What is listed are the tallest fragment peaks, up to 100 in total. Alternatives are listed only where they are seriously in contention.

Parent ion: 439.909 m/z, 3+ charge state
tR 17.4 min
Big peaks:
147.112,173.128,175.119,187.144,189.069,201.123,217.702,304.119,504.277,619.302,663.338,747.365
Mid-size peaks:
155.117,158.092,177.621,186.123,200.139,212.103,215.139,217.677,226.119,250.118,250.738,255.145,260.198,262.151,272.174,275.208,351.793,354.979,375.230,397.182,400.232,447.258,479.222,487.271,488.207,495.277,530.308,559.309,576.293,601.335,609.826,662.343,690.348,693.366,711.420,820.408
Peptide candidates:
1. VTQLSREELSR (firm, 99%)
Formula: C54H96N18O20
Species: Bos taurus
Residues the ladder does not order: L4-E7
Explained peaks: y1-NH3 (158.092), a2 (173.128), y1 (175.119), b2 (201.123), y2 (262.151), y3 (375.230), y8^2 (495.277), y4 (504.277), y9^2 (559.309), y10^2 (609.826)

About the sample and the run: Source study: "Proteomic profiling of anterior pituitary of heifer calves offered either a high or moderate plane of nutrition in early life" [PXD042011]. The sample was obtained from Bos taurus. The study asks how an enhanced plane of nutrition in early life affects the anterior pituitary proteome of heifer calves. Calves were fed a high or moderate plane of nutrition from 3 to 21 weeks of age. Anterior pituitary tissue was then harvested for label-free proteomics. Sample conditions: material: anterior pituitary; time: 21 weeks of age. Enzyme: trypsin. For these measurements the instrument was Q Exactive HF and fragmentation was done by HCD.